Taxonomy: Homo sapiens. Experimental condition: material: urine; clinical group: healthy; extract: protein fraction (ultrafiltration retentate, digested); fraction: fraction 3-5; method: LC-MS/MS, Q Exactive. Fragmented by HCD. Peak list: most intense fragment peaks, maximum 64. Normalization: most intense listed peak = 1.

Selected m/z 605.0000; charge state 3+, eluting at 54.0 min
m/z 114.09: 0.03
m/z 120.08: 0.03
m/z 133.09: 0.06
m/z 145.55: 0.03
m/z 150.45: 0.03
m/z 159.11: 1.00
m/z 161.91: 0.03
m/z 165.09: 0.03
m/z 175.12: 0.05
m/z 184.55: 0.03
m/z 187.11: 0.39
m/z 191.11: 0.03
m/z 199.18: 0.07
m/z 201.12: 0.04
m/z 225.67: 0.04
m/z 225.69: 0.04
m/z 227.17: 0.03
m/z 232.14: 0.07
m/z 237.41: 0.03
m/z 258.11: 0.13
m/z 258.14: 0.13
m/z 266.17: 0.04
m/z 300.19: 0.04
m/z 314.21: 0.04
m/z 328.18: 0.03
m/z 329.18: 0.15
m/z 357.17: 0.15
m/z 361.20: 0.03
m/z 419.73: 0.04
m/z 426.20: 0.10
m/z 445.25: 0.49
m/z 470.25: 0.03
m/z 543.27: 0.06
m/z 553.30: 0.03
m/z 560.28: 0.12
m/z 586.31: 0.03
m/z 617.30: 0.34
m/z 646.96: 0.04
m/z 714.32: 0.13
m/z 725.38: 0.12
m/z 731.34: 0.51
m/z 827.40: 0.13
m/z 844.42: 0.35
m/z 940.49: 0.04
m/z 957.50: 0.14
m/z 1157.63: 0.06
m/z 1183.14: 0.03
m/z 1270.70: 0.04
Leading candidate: SVAADVISLLLNGDGGVGR 99%
Modified residues: none | Elemental formula: C77H133N23O27 | Precursor error: +2.2 ppm | Share of listed intensity explained: 89% | Bonds covered: 13 of 18 | From protein: Thrombomodulin (THBD, P07204) | Order not shown by the fragments: S1-V2, D5-V6, S8-L9, G15-V17
Annotated peaks:
159.11 → a2
175.12 → y1
187.11 → b2
199.18 → int. LL-28
201.12 → int. IS
227.17 → int. LL
232.14 → y2
258.11 → int. AAD
258.14 → b3
300.19 → int. VIS
314.21 → int. ISL
328.18 → int. DVI
329.18 → b4
357.17 → y8-18^2
426.20 → b5-18
445.25 → y5
470.25 → y10-18^2
543.27 → b6
560.28 → y6
617.30 → y7
714.32 → y8-17
725.38 → b8-18
731.34 → y8
827.40 → y9-17
844.42 → y9
940.49 → y10-17
957.50 → y10
1157.63 → y12
1270.70 → y13